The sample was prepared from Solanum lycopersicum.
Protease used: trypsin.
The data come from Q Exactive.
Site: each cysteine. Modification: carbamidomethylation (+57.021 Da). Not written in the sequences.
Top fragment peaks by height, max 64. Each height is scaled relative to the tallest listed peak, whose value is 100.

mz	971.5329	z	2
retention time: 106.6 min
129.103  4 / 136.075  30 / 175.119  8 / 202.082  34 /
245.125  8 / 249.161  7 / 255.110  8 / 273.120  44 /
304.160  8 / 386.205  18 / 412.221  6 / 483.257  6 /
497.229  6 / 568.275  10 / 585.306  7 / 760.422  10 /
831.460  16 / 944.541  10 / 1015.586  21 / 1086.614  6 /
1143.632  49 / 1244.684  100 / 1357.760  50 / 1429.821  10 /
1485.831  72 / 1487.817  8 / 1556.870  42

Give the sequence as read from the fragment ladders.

A neutral mass of 1941.051 Da follows from the precursor at m/z 971.5329 with charge 2+.

y ladder, read from the C-terminal end, beginning with water plus a proton (19.018):
y1 175.119: +156.101 = R
y2 304.160: +129.041 = E
y? 760.422: +456.262 = residues not identified by this step
y? 831.460: +71.038 = A
y? 944.541: +113.081 = L/I
y? 1015.586: +71.045 = A
y? 1086.614: +71.028 = A
y? 1143.632: +57.018 = G
y? 1244.684: +101.052 = T
y? 1357.760: +113.076 = L/I
y? 1485.831: +128.071 = a gap that could be Q, or A + G
y? 1556.870: +71.039 = A
MH+ - last y ion: 385.19 = residues not identified by this step

Here is the b series, read from the N-terminus and starting from a proton (1.007):
b2 202.082: +201.075 = a gap that could be N + S
b3 273.120: +71.038 = A
b4 386.205: +113.085 = L/I
b? 585.306: +199.101 = a gap that could be A + Q

What the steps support is <gap 201.075>ALA<gap 128.071>LTGAALA<gap 456.262>ER; they leave the rest open. Mass does not tell L from I, so L stands for either.

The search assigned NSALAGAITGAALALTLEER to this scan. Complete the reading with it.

201.075: NS, 201.075 by calculation
128.071: GA, 128.059 by calculation
456.262: LTLE, 456.258 by calculation
Total: 1941.053 Da calculated, 1941.051 Da from the precursor.

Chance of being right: 99%
Assignments: y1 175.12 | y2 304.16 | y6 760.42 | y7 831.46 | y8 944.54 | y9 1015.59 | y10 1086.61 | y11 1143.63 | y12 1244.68 | y13 1357.76 | y15 1485.83 | y16 1556.87 | b2 202.08 | b3 273.12 | b4 386.21 | b7 585.31 | b3-H2O 255.11 | b6-NH3 497.23 | b7-NH3 568.28 | a3 245.13